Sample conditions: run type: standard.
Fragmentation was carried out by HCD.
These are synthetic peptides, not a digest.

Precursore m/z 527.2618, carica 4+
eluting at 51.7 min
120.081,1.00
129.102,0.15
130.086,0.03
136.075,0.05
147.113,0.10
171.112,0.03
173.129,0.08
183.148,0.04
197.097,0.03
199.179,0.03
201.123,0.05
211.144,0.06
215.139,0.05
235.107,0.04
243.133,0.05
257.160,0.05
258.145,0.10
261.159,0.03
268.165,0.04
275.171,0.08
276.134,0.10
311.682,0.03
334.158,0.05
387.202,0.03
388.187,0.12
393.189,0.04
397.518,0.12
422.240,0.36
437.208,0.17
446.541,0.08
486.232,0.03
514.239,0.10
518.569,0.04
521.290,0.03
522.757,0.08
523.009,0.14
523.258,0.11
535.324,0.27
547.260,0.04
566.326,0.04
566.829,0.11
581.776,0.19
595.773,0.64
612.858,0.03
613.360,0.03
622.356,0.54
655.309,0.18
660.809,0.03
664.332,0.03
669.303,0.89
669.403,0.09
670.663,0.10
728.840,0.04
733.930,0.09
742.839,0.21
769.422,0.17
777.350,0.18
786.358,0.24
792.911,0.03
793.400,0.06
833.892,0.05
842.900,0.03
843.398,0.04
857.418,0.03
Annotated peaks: 147.113 [y1 +K] | 275.171 [y2 +Q] | 422.240 [y3 +F] | 535.324 [y4 +L] | 268.165 [y4++] | 622.356 [y5 +S] | 311.682 [y5++] | 769.422 [y6 +F] | 792.911 [y11++] | 857.418 [y12++ +E] | 393.189 [b4] | 197.097 [b4++] | 514.239 [b8++] | 595.773 [b9++ +Y] | 397.518 [b9+++] | 669.303 [b10++ +F] | 446.541 [b10+++] | 742.839 [b11++ +F] | 786.358 [b12++ +S] | 842.900 [b13++ +L] | 129.102 [y1-H2O] | 130.086 [y1-NH3] | 257.160 [y2-H2O] | 258.145 [y2-NH3] | 777.350 [b12-H2O++] | 833.892 [b13-H2O++] | 171.112 [a2] | 522.757 [precursor-H2O++++] | 523.009 [precursor-NH3++++] | 173.129 [SL-CO internal] | 201.123 [SL internal] | 235.107 [FS internal] | 261.159 [LF internal] | 276.134 [FQ internal] | 120.081 [Imm-F] | 136.075 [Imm-Y] | 523.258 [precursor-NH3++++ M+1] | 843.398 [b13++ M+1]
Proposed sequence: PTGHEWRYYFFSLFQK
P(correct): 0.99
PTMs: none | Precursor mass error: +1.0 ppm | Order not fixed by the main ion series: P1-H4, W6-Y8